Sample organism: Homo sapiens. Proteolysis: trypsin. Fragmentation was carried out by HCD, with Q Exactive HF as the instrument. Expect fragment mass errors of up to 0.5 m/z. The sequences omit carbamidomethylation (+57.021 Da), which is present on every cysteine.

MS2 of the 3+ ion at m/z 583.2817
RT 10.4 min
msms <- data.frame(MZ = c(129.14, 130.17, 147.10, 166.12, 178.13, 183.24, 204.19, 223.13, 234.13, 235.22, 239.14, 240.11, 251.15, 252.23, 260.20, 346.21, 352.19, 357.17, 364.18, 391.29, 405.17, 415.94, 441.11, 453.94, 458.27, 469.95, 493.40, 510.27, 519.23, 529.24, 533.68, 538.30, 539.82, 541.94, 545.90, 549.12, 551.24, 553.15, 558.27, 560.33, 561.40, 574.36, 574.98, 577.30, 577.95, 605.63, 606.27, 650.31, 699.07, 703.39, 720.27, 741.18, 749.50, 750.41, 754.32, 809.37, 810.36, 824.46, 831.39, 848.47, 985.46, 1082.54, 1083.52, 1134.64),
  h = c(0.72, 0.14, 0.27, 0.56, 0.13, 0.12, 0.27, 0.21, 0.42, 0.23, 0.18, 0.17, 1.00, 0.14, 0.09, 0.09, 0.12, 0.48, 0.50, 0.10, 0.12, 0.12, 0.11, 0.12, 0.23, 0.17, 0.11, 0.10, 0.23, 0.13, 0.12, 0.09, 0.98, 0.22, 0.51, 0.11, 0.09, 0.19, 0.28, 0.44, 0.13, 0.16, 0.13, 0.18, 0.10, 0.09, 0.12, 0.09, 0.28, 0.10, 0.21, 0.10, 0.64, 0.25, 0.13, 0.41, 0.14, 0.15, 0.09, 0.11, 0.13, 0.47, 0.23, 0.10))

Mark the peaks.
- y1, 147.10
- y2, 204.19
- y3, 364.18
- y5, 560.33
- y6, 720.27
- y7, 848.47
- y8, 985.46
- y8^2, 493.40
- y9, 1082.54
- y9^2, 541.94
- y10^2, 606.27
- y12^2, 699.07
- y13^2, 749.50
- y14^3, 545.90
- b2, 251.15
- b3, 352.19
- b5, 538.30
- y1-H2O, 129.14
- y3-H2O, 346.21
- y7-NH3, 831.39
- a2, 223.13
- precursor-H2O^3, 577.30
- y5 M+1, 561.40
- y9 M+1, 1083.52

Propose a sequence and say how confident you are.
IHTGEKPHQCPVCGK
Estimated probability: 0.98
Other contenders: none

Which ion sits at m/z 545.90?
Peak m/z 545.90 -> y14^3: the last 14 residues (HTGEKPHQCPVCGK), charge 3+.

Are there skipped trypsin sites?
None.